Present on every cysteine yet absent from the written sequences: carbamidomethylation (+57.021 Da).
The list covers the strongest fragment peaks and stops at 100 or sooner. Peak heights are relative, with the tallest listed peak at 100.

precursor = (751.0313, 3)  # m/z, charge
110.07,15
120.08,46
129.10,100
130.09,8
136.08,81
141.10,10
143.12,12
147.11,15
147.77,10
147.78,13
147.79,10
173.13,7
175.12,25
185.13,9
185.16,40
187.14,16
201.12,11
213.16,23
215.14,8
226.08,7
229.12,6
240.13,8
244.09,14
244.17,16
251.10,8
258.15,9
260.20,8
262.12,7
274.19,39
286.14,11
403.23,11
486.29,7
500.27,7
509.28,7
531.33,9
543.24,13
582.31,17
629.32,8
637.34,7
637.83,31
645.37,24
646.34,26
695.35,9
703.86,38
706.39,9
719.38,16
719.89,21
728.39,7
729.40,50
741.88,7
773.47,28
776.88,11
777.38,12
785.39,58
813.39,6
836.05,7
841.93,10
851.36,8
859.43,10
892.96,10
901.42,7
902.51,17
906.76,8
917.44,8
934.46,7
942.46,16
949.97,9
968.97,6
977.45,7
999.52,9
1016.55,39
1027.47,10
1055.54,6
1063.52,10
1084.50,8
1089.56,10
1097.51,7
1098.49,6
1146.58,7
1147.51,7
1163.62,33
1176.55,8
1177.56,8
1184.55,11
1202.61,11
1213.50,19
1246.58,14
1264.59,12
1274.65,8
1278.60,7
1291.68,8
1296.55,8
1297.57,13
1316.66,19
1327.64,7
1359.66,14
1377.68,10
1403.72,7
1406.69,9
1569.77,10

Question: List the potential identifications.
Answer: (+42.01)-YFDTIYDQFNEKNKEVR (confident, 99%)

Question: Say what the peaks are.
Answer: immonium F at 120.08 | immonium Y at 136.08 | y1 at 175.12 | internal TI-CO at 187.14 | internal EV-CO at 201.12 | internal TI at 215.14 | internal EV at 229.12 | internal EK-H2O at 240.13 | internal DQ at 244.09 | internal EK at 258.15 | internal FN at 262.12 | y2 at 274.19 | y3 at 403.23 | y8-NH3++ at 500.27 | y4 at 531.33 | y9++ at 582.31 | y10-H2O++ at 637.34 | y10-NH3++ at 637.83 | y5 at 645.37 | y10++ at 646.34 | y11-NH3++ at 695.35 | y11++ at 703.86 | y6 at 773.47 | y12-NH3++ at 776.88 | y12-NH3++ iso1 at 777.38 | y12++ at 785.39 | y13++ at 841.93 | y7 at 902.51 | y15++ at 949.97 | y8-NH3 at 999.52 | y8 at 1016.55 | y9-NH3 at 1146.58 | y9 at 1163.62 | y10-NH3 at 1274.65 | y10 at 1291.68 | y11 at 1406.69 | y12 at 1569.77